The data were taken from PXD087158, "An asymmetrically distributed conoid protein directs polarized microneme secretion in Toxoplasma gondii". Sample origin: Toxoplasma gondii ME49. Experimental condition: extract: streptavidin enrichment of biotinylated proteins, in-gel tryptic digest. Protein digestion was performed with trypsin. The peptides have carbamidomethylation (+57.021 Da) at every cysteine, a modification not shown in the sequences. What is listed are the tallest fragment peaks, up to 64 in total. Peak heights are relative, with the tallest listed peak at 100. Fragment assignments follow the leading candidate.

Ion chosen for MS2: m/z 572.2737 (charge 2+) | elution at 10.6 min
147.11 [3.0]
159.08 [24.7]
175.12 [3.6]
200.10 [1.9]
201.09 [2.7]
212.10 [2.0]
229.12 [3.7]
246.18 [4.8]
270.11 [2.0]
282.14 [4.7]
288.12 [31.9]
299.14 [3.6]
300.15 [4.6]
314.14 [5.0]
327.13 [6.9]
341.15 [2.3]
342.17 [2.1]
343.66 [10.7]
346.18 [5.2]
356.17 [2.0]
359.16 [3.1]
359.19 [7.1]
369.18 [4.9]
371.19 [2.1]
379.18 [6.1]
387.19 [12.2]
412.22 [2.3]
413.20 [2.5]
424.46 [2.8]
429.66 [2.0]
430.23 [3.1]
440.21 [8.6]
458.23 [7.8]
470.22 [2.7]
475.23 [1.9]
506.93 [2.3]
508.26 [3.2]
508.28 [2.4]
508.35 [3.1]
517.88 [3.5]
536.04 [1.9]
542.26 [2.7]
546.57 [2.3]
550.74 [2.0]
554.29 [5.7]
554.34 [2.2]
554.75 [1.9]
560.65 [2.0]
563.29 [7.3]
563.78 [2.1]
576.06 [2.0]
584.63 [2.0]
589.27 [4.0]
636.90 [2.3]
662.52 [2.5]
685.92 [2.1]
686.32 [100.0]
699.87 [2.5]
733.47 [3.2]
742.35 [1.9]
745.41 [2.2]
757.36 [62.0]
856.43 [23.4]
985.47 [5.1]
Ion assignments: 175.12 [y1 +R]; 346.18 [y4 +GGG]; 475.23 [y5 +E]; 589.27 [y6 +N]; 686.32 [y7 +P]; 343.66 [y7^2]; 757.36 [y8 +A]; 379.18 [y8^2]; 856.43 [y9 +V]; 985.47 [y10 +E]; 159.08 [b2 +SA]; 288.12 [b3 +E]; 387.19 [b4 +V]; 458.23 [b5 +A]; 270.11 [b3-H2O]; 369.18 [b4-H2O]; 440.21 [b5-H2O]; 359.19 [a4]; 430.23 [a5]; 201.09 [int AE]; 212.10 [int PN]; 229.12 [int EV]; 282.14 [int AEV-H2O]; 300.15 [int AEV]; 341.15 [int PNE]; 371.19 [int AEVA]
Proposed peptide: SAEVAPNEGGGR, 99%
Calculated mass: 1142.5316 Da
Precursor mass error: +1.1 ppm
Cleavages seen: 8 of 11
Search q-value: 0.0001
Protein's organism: Toxoplasma gondii
Order not shown by the fragments: S1-A2